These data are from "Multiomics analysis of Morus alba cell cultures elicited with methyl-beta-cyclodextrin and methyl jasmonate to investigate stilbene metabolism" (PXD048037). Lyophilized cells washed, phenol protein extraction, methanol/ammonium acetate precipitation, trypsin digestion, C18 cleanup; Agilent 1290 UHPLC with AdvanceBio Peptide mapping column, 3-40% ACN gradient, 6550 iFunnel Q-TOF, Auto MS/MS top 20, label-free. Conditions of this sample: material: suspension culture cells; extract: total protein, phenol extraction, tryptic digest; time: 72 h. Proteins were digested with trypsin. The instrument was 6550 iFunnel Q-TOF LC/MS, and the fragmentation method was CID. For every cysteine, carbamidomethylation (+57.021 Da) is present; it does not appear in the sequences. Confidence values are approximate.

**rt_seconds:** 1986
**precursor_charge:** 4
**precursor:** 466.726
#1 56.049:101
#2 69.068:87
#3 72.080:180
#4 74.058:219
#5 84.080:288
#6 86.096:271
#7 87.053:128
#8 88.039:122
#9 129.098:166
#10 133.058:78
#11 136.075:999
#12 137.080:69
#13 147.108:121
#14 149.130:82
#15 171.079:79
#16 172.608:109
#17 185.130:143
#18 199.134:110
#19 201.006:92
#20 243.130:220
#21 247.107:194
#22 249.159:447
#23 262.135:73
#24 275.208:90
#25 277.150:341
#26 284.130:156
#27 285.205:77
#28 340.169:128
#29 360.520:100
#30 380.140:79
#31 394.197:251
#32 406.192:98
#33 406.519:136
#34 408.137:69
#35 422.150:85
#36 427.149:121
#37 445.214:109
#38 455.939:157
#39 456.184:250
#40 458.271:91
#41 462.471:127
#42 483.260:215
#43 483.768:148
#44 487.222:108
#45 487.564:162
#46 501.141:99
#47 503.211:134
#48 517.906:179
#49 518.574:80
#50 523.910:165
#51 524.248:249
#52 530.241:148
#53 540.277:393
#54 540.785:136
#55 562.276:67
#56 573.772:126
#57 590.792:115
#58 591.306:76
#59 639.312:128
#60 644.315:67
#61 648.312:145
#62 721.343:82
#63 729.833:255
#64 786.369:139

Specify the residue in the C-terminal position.
Lysine, symbol K.

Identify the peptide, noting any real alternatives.
YIEYDTNFREEEKK
Match confidence: 0.99

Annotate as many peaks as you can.
84.080,immonium K-NH3
86.096,immonium L/I
87.053,immonium N
88.039,immonium D
136.075,immonium Y
137.080,immonium Y isotope
243.130,int. IE
249.159,a2
275.208,y2
277.150,b2
360.520,y8+++
380.140,int. YDT
394.197,y9+++
406.192,b3
408.137,int. EYD
462.471,precursor-NH3++++
483.260,y7++
540.277,y8++
590.792,y9++
639.312,y10-H2O++
644.315,y5-H2O
648.312,y10++
721.343,y11-NH3++
729.833,y11++

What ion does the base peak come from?
Assignment for m/z 136.075: immonium Y, i.e. the immonium ion of tyrosine.

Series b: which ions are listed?
b2 and b3.

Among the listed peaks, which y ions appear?
y2, y7, y8, y9, y10 and y11.